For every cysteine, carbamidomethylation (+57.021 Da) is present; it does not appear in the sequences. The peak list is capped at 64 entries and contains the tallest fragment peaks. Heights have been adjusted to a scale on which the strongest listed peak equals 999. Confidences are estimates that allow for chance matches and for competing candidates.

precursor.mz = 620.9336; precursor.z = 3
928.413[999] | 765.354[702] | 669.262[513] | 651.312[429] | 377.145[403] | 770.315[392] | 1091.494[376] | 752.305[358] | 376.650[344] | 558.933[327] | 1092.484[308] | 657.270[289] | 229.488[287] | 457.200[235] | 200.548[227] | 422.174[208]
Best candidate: TDHSNNTYYNENNFK [90%]
Chemical formula: C79H109N23O30
Theoretical neutral mass: 1859.7711 Da
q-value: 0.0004
Neutral mass: 1859.779 Da
Fragment annotation: y5 at 651.312; y6 at 765.354; y7 at 928.413; y8 at 1091.494; b6 at 669.262; b7 at 770.315; b7-H2O at 752.305; b7-H2O++ at 376.650; b7-NH3++ at 377.145

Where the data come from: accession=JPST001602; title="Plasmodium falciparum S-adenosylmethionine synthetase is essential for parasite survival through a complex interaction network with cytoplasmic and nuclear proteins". Conditions of this sample: organism: Plasmodium falciparum; strain: NF54; extract: streptavidin pull-down of biotinylated proteins; method: nanoLC-MS/MS Orbitrap Exploris 480 DDA positive mode. Enzyme: trypsin. Peptides were fragmented with HCD.